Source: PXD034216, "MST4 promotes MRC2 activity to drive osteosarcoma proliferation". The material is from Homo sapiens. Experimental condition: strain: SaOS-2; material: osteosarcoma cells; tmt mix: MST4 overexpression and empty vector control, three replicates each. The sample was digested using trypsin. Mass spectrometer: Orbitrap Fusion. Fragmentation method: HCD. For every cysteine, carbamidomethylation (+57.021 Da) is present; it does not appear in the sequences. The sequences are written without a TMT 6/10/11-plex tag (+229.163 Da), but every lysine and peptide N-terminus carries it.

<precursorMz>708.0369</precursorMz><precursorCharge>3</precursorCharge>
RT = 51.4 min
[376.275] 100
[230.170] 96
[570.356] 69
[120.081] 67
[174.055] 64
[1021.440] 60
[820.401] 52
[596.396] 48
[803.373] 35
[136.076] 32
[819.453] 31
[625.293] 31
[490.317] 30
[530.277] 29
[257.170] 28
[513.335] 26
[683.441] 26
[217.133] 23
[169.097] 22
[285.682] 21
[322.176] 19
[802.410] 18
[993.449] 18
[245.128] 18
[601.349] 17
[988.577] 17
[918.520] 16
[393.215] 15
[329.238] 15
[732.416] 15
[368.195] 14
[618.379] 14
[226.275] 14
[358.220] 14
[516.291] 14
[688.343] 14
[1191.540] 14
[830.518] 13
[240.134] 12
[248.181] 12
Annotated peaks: {"F immonium": 120.08, "cleaved tag": 230.17, "y2^2+": 257.17, "y3^2+": 285.68, "y1": 376.28, "y2": 513.34, "b3": 530.28, "y3": 570.36, "y4": 683.44, "b5": 688.34, "b6": 803.37, "y7": 988.58, "a7": 993.45, "b7": 1021.44, "b9": 1191.54}
Match: QGDTGDW(diox)IGTFLGHK (confidence 90%)
PTMs: dioxidation on W7; Molecular formula: C89[13C]8H146N22[15N]2O29; Precursor mass error: -0.4 ppm; Share of listed intensity explained: 52%; Bond coverage: 10 of 14; Source protein: Serine-threonine kinase receptor-associated protein (STRAP, Q9Y3F4); Neutral mass: 2121.089 Da; Residues the ladder does not order: Q1-D3, T4-G5, T10-F11